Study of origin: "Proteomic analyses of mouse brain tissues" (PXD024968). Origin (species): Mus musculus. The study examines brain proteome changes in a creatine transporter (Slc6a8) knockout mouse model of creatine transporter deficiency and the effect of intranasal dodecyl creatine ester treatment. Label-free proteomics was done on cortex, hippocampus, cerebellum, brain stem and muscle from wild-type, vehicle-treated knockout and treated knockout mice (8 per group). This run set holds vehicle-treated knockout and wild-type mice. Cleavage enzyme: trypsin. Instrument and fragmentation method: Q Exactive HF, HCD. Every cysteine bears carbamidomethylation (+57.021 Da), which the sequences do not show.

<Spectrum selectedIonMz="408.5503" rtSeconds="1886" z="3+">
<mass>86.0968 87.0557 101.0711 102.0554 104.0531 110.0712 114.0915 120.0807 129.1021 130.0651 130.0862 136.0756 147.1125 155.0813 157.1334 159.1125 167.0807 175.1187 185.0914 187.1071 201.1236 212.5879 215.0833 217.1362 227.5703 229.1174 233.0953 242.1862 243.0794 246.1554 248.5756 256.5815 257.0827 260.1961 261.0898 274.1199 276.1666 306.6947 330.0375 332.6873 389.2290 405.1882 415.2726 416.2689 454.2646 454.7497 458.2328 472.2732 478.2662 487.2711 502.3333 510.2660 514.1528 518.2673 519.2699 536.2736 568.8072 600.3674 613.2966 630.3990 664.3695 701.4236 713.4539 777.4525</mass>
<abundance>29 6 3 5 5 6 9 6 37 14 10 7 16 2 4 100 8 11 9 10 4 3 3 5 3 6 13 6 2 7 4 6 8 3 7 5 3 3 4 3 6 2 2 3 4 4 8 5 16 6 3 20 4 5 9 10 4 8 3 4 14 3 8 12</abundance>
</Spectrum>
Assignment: SVEMLKEM(ox)IK (confident, 99%)
Modified residues: oxidation on M8 | Calculated mass: 1222.6301 Da | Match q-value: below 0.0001 | Order taken from the database: E7-M8
Assigned peaks:
y1	147.1125
y2	260.1961
y4	536.2736
y5	664.3695
y5^2	332.6873
y6	777.4525
y6^2	389.2290
y7^2	454.7497
y8^2	519.2699
y9^2	568.8072
b2	187.1071
y1-H2O	129.1021
y1-NH3	130.0862
y2-H2O	242.1862
y4-CH4SO	472.2732
y4-H2O	518.2673
y5-CH4SO	600.3674
y6-CH4SO	713.4539
y8-CH4SO^2	487.2711
y8-H2O^2	510.2660
a2	159.1125
internal-VE-CO	201.1236
internal-VE	229.1174
internal-EM-CO	233.0953
internal-EM-H2O	243.0794
internal-EM	261.0898
immonium L/I	86.0968
immonium E	102.0554
immonium M	104.0531